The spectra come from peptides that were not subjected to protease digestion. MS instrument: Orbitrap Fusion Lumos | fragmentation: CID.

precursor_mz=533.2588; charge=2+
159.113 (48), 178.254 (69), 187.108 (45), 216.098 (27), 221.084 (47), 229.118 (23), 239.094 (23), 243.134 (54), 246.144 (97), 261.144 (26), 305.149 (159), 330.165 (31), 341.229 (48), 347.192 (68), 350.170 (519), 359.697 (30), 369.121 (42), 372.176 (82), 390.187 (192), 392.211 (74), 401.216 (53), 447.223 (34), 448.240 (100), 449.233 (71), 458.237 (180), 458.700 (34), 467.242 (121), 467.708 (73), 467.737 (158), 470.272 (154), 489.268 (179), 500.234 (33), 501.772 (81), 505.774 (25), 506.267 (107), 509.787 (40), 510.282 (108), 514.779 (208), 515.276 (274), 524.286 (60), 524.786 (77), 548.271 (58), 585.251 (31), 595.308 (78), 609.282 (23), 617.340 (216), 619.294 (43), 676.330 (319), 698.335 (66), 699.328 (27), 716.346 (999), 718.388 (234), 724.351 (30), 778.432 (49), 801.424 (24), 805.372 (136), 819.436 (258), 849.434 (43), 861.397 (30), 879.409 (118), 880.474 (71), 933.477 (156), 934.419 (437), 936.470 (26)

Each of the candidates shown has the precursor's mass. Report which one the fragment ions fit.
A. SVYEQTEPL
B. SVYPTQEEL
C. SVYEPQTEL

B
Matching b and y ions: 5 for A, 12 for B and 7 for C.

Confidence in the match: high
Annotated peaks:
159.113: a2
187.108: b2
243.134: y2-H2O
261.144: y2
350.170: b3
372.176: y3-H2O
390.187: y3
447.223: b4
500.234: y4-H2O
548.271: b5
585.251: internal PTQEE
619.294: y5
676.330: b6
698.335: y6-H2O
716.346: y6
805.372: b7
861.397: y7-H2O
879.409: y7
934.419: b8
Probable co-eluting peptide: RIAEFTTNL, charge 2, m/z 532.79; its peaks: y2 246.144, b3 341.229, y3 347.192, y4 448.240, b4 470.272, y5 595.308, b5 617.340, b6 718.388, y6 724.351, b7 819.436, b8 933.477